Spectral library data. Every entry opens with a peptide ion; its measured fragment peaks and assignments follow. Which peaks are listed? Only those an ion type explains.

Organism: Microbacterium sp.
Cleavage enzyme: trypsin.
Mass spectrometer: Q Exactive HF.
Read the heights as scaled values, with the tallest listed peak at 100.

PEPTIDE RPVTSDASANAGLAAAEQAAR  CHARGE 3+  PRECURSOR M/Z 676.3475
1127.54; 68% [b(12)]
999.49; 15% [b(10)]
957.51; 38% [y(10)]
885.44; 11% [b(9)]
867.44; 9% [b(9)-H2O]
814.40; 12% [b(8)]
796.40; 10% [b(8)-H2O]
787.41; 100% [y(8)]
716.37; 83% [y(7)]
656.33; 9% [b(6)]
645.33; 55% [y(6)]
574.29; 31% [y(5)]
445.25; 13% [y(4)]
317.19; 8% [y(3)]
186.09; 24% [internal AN]
175.12; 11% [y(1)]
Match confidence: 0.99